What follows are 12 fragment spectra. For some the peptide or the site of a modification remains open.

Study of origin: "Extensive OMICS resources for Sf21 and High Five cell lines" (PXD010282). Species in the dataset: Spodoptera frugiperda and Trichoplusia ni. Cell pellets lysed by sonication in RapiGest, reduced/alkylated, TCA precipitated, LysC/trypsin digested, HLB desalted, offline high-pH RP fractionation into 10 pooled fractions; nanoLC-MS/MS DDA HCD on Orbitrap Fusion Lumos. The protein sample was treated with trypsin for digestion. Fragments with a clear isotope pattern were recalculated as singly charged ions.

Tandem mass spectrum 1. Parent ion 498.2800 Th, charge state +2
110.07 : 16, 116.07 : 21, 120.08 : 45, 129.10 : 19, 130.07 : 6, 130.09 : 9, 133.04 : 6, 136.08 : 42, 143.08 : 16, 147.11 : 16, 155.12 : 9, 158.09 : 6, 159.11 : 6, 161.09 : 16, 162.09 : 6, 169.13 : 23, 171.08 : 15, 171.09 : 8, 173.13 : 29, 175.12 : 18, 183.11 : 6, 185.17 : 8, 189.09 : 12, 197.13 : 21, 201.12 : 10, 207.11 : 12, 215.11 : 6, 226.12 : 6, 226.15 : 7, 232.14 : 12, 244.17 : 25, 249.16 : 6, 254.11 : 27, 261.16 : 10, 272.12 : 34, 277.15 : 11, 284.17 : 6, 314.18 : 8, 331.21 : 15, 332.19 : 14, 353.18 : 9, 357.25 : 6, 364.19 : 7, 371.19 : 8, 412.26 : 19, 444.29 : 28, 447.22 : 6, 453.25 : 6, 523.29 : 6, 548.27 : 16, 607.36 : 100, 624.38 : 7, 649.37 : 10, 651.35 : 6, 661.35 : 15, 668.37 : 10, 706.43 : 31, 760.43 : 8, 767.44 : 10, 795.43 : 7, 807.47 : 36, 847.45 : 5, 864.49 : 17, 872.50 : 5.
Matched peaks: y1 +R (175.12), y2 +G (232.14), y3 +V (331.21), y4 +L (444.29), y5 +Y (607.36), y6 +V (706.43), y7 +T (807.47), b2 +ST (189.09), y1-NH3 (158.09), y2-NH3 (215.11), y3-NH3 (314.18), b2-H2O (171.08), b3-H2O (272.12), b4-H2O (371.19), a2 (161.09), int(TVY) (364.19), imm Y (136.08)
Rank 1: STTVYLVGR
How sure: very high, 99%
Close rivals: nothing close
Neutral mass: 994.545 Da
Order not fixed by the main ion series: S1-T2

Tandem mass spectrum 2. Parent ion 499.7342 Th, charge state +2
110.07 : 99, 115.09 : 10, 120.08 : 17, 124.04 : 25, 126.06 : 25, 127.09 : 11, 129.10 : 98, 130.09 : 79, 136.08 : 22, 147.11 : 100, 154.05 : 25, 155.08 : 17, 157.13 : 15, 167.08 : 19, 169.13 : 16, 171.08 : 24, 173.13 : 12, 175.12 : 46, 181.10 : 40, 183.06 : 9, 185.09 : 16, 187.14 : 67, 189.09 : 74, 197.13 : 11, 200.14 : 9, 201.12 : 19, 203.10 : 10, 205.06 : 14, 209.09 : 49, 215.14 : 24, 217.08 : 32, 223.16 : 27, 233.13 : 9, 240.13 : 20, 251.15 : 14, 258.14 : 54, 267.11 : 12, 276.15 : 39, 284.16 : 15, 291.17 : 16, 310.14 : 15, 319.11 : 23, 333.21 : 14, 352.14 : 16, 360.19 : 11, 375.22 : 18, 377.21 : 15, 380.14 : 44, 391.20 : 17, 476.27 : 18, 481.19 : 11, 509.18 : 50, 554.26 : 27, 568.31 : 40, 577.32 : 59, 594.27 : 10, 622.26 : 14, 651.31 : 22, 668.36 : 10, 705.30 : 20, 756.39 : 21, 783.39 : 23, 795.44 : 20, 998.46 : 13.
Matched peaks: y1 +K (147.11), y2 +E (276.15), y6 (756.39), b3 +[Gln->pyro-Glu]-QMH (380.14), b4 +E (509.18), b5 +L (622.26), y1-H2O (129.10), y1-NH3 (130.09), y2-H2O (258.14), b6-H2O (705.30), a3 (352.14), a4 (481.19), a5 (594.27), prec (998.46), imm H (110.07)
Rank 1: [Gln->pyro-Glu]-QMHELTEK
How sure: high, 95%
Close rivals: nothing close
Neutral mass: 997.454 Da
Order not fixed by the main ion series: Q1-M2

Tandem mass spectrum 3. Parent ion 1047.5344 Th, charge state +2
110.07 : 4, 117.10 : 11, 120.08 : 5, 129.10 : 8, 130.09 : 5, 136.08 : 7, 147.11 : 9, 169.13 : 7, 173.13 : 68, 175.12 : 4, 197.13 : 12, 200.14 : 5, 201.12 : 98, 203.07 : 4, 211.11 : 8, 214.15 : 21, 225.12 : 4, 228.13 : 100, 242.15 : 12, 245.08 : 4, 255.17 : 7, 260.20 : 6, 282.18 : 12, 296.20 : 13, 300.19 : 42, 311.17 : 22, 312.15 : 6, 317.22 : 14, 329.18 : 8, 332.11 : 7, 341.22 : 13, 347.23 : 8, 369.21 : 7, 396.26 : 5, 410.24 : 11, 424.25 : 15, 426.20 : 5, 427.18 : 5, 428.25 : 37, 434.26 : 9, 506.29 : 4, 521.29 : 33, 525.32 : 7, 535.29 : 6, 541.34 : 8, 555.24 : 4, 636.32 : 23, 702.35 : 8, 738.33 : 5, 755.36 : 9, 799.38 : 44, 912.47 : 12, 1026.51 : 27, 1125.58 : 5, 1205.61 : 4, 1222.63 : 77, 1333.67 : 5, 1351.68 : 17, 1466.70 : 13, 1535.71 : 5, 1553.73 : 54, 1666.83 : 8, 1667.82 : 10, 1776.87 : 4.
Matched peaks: -
Rank 1: none found
Neutral mass: 2093.054 Da

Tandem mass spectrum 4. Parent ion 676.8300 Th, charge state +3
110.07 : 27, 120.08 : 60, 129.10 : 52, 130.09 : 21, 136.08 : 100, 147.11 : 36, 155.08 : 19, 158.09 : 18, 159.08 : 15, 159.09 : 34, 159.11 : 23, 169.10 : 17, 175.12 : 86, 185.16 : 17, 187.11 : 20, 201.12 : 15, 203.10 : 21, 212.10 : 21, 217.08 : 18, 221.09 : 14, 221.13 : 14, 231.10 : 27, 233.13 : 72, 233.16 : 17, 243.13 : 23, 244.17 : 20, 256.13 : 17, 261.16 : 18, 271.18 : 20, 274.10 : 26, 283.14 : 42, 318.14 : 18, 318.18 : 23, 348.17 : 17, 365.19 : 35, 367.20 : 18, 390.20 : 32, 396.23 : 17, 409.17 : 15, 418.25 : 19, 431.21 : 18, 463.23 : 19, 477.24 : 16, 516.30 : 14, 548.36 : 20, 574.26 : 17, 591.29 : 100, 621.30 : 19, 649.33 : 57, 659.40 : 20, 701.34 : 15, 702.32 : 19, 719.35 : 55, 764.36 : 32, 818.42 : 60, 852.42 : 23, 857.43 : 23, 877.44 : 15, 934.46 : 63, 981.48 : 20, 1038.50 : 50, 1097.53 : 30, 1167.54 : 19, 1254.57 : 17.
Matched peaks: -
Rank 1: none found
Neutral mass: 2027.468 Da

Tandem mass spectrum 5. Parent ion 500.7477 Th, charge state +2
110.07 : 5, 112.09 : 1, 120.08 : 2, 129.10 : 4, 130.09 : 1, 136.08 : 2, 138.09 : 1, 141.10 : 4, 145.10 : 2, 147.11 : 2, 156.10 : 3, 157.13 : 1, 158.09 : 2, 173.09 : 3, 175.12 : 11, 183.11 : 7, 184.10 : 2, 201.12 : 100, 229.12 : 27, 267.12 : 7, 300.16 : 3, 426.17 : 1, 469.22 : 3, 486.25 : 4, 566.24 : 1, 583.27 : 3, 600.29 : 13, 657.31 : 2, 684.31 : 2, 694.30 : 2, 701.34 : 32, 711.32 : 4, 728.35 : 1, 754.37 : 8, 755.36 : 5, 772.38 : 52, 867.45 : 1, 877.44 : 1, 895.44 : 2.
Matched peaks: -
Rank 1: unidentified
Neutral mass: 999.481 Da

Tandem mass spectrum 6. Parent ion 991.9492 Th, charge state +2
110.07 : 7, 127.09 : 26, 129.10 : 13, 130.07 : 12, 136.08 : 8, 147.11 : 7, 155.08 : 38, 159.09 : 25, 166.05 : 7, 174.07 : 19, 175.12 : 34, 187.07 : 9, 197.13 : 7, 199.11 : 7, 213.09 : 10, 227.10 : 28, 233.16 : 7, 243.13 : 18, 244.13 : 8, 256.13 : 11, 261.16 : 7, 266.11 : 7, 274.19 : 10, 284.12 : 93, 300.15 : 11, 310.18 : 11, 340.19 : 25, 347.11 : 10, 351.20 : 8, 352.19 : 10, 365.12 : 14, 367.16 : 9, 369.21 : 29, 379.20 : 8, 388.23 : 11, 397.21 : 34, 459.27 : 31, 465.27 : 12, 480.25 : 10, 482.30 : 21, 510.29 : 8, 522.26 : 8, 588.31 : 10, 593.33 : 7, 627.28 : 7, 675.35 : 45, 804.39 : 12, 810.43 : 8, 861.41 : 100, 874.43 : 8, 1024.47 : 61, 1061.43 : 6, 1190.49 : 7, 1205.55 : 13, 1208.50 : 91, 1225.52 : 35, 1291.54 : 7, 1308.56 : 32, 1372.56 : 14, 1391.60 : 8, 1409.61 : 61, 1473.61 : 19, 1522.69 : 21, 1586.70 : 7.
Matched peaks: y1 +K (147.11), y4 +LYS (510.29), b4 (397.21), b12 (1473.61), b13 +L (1586.70), y1-H2O (129.10), b4-H2O (379.20), a4 (369.21), imm H (110.07), imm Y (136.08), imm W (159.09)
Rank 1: IDPADEMSWQHYLYSK
How sure: moderate, 65%
Close rivals: nothing close
Neutral mass: 1981.884 Da

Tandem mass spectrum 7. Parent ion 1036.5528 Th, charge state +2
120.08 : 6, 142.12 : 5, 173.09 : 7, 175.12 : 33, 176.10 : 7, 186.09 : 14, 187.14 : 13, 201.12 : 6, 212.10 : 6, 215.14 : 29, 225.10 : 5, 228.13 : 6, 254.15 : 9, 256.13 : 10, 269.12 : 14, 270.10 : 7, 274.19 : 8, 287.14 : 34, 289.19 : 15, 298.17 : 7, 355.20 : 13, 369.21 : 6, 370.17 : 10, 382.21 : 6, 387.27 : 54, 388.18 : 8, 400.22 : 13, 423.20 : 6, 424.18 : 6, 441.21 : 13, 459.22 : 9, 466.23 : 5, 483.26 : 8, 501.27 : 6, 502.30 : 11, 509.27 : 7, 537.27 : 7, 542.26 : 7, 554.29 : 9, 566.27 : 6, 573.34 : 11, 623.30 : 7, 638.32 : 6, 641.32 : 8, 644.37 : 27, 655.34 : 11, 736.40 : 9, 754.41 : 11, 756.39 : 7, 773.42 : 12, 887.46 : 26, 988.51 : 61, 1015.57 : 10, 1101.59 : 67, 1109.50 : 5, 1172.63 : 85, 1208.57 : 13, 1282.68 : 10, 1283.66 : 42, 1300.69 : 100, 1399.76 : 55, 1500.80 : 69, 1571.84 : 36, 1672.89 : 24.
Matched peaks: -
Rank 1: no confident match
Neutral mass: 2071.091 Da

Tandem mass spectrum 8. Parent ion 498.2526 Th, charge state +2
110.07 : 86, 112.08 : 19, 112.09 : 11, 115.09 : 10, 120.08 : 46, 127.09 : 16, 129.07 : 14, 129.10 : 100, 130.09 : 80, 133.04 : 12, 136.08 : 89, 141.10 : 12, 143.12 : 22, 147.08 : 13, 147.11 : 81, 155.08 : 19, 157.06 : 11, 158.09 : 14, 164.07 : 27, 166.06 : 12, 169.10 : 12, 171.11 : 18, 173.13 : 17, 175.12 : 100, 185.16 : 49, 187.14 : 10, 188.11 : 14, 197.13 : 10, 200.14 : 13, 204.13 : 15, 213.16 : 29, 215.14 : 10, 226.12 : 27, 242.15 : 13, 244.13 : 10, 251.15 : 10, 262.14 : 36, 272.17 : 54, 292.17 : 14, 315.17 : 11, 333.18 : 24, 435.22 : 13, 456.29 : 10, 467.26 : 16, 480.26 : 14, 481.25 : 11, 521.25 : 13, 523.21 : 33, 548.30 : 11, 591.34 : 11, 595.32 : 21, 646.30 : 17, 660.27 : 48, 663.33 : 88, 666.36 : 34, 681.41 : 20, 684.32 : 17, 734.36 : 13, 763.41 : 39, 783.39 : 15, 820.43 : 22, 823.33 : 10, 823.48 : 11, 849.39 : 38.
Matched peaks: y1 +K (147.11), y2 +D (262.14), y3 +A (333.18), b3 +RFM (435.22), b4 +L (548.30), b5 +D (663.33), b6 +A (734.36), b7 +D (849.39), y1-H2O (129.10), y1-NH3 (130.09), y2-H2O (244.13), y3-H2O (315.17), b5-NH3 (646.30), imm R-NH3 (112.09), imm F (120.08)
Rank 1: RFMLDADK
How sure: moderate, 80%
Close rivals: nothing close
Neutral mass: 994.491 Da

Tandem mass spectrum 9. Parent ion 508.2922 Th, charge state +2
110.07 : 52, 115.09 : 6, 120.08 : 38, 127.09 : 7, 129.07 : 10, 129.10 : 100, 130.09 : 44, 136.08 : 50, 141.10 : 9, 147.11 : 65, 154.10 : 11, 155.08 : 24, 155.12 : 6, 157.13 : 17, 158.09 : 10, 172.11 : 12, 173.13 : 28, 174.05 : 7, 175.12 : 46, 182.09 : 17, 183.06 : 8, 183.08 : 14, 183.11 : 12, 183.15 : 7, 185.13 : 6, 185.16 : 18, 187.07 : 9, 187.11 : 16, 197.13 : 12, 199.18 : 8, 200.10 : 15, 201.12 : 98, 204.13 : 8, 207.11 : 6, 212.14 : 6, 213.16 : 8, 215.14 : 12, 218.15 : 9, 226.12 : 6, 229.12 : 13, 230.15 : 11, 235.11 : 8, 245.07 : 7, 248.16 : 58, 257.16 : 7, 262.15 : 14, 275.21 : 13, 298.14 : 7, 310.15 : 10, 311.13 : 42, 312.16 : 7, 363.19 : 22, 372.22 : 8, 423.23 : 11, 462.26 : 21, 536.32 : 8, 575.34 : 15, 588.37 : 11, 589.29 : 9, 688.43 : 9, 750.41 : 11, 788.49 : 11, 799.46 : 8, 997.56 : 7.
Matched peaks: y1 +K (147.11), y2 +T (248.16), y3 +D (363.19), y4 +V (462.26), y5 +I (575.34), y6 +L (688.43), b2 +QA (200.10), y1-H2O (129.10), y1-NH3 (130.09), y2-H2O (230.15), b2-H2O (182.09), b2-NH3 (183.08), b3-H2O (310.15), b3-NH3 (311.13), b4-H2O (423.23), b5-H2O (536.32), b7-H2O (750.41), a2 (172.11)
Rank 1: QAQLIVDTK
How sure: very high, 99%
Close rivals: nothing close
Neutral mass: 1014.570 Da
Order not fixed by the main ion series: Q1-A2

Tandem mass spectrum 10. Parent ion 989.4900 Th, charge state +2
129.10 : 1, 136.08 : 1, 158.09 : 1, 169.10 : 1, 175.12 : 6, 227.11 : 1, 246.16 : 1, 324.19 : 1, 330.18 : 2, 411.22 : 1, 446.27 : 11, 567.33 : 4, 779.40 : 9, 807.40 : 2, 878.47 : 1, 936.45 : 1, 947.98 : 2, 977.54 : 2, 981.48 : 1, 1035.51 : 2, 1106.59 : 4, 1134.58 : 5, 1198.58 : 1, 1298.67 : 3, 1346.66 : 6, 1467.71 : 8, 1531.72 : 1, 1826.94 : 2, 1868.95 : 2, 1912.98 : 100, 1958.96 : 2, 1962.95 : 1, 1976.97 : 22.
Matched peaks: -
Rank 1: none found
Neutral mass: 1976.965 Da

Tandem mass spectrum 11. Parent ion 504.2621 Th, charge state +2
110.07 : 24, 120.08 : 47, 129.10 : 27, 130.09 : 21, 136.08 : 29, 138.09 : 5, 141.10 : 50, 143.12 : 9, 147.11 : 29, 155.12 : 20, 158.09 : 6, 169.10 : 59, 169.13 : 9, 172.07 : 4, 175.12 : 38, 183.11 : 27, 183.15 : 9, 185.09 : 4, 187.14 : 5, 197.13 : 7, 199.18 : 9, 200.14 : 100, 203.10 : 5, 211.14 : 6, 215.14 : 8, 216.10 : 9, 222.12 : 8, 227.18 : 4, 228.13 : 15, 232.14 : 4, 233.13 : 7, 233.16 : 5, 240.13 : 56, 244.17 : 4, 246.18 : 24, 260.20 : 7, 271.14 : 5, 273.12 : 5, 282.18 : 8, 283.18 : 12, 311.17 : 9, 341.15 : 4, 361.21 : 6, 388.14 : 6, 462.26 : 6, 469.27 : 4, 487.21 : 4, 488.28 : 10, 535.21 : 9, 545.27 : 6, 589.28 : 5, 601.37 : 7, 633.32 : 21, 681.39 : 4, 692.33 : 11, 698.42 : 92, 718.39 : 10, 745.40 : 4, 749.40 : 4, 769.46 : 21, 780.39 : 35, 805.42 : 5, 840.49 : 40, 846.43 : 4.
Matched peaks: y1 +K (147.11), y2 +V (246.18), y3 +D (361.21), y4 +T (462.26), y6 +GN (633.32), y7 +F (780.39), b2 +NL (228.13), y1-H2O (129.10), y1-NH3 (130.09), a2 (200.14), int(GNT) (273.12), int(GNTD) (388.14), imm F (120.08)
Rank 1: NLFGNTDVK
How sure: high, 95%
Close rivals: nothing close
Neutral mass: 1006.510 Da
Order not fixed by the main ion series: N1-L2, G4-N5

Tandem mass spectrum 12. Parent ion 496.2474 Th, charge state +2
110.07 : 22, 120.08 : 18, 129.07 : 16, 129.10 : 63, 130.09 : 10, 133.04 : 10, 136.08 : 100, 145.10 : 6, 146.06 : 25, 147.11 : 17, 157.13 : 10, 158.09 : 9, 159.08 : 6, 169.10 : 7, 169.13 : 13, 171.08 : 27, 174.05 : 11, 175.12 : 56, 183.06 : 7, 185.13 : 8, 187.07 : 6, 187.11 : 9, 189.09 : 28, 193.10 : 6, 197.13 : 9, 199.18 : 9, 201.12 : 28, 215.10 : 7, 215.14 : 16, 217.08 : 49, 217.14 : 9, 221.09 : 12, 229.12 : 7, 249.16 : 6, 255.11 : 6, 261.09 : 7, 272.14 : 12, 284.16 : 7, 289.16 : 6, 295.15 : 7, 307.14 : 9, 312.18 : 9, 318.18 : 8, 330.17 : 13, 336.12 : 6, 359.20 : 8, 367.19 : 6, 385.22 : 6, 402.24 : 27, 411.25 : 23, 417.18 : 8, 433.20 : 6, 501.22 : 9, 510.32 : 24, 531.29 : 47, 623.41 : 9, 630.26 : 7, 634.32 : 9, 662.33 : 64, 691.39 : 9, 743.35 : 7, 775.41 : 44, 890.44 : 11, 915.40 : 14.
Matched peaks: y1 +R (175.12), y2 +N (289.16), y3 +L (402.24), y4 +E (531.29), y5 +M (662.33), y6 +L (775.41), y7 +D (890.44), b2 +TD (217.08), b3 +L (330.17), y1-NH3 (158.09), y2-NH3 (272.14), y3-NH3 (385.22), a2 (189.09)
Rank 1: TDLMELNR
How sure: high, 95%
Close rivals: nothing close
Protein match: Uroporphyrinogen-III synthase (LOC126910906, A0A2H1VCC3)
Neutral mass: 990.480 Da
Order not fixed by the main ion series: none